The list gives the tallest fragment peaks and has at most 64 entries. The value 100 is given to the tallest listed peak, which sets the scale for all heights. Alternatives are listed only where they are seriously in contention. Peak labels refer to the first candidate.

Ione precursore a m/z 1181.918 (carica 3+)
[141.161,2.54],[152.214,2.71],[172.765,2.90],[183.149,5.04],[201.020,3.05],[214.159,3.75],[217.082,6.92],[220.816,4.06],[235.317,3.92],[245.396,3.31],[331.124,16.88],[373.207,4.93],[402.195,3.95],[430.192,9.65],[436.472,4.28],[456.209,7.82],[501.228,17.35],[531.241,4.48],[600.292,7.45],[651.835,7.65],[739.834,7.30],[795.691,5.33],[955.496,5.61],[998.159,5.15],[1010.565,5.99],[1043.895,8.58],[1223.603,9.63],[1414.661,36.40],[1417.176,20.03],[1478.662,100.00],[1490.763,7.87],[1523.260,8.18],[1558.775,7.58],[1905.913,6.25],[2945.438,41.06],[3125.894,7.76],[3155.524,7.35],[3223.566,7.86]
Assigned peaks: 217.082 = b2+, 331.124 = b3+, 402.195 = a4+, 430.192 = b4+, 501.228 = b5+, 600.292 = b6+, 739.834 = y13++, 1414.661 = y13-CH4SO+, 1478.662 = y13+
Suggested sequence: SENVAVLVDEPLIHATTYIPLDNANSNLM[Oxidation]MDK (doubtful) / SENVAVLVDEPLIHATTYIPLDNANSNLMM[Oxidation]DK (doubtful)
The fragments leave the site open.
Observed mass: 3542.732 Da

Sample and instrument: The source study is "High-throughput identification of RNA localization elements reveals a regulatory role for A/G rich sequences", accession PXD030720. The origin of the sample is Mus musculus. Conditions of this sample: material: RNA pull-down eluate from differentiated neuronal cell lysate; extract: desthiobiotinylated RNA affinity purification. Digestion enzyme: trypsin. Instrument for these spectra: Q Exactive HF. Fragment m/z values are singly charged equivalents where a charge could be assigned, and as recorded otherwise.